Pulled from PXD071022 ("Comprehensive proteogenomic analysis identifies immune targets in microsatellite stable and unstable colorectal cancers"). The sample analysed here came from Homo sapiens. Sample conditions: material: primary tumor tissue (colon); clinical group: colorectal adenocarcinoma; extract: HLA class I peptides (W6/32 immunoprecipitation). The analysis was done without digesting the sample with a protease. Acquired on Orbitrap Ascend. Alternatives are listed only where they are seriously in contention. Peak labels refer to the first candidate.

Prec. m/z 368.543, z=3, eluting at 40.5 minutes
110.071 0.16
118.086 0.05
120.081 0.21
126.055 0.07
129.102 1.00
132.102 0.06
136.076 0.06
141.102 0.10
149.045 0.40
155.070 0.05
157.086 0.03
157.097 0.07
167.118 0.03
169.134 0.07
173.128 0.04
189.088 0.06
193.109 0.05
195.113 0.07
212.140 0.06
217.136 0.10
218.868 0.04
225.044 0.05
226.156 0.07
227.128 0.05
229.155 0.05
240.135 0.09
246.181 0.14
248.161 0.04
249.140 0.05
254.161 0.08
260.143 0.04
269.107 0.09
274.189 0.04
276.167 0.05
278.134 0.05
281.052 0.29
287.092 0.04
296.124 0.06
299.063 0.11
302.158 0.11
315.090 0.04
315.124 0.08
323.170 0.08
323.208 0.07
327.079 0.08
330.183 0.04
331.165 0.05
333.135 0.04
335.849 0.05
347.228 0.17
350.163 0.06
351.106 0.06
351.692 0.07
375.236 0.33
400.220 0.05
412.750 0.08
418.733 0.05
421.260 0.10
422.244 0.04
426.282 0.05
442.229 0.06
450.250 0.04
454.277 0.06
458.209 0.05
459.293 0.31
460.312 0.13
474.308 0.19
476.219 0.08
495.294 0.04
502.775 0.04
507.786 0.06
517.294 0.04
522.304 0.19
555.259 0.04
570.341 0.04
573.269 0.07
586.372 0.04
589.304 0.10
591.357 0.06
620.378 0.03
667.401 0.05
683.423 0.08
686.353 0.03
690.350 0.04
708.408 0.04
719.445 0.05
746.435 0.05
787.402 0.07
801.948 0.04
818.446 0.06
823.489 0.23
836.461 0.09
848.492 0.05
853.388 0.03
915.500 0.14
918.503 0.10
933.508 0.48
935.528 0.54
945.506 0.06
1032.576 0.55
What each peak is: y1 at 118.086 | a2 at 141.102 | y2-NH3 at 229.155 | y2 at 246.181 | y3 at 347.228 | y4 at 460.312 | y9-H2O²⁺ at 507.786 | y5 at 591.357 | y6 at 719.445 | y7 at 848.492 | y8-NH3 at 918.503 | y8 at 935.528 | y9 at 1032.576
Possible sequences: {"APSEKMITKV": 0.99}
Modifications: none
Monoisotopic mass: 1102.6056 Da
Intensity explained: 20%
Bonds covered: 9 of 9
Protein: Phytanoyl-CoA dioxygenase, peroxisomal (PHYH, O14832)
Protein positions: 112-121
Taxon: Homo sapiens
Order not fixed by the main ion series: none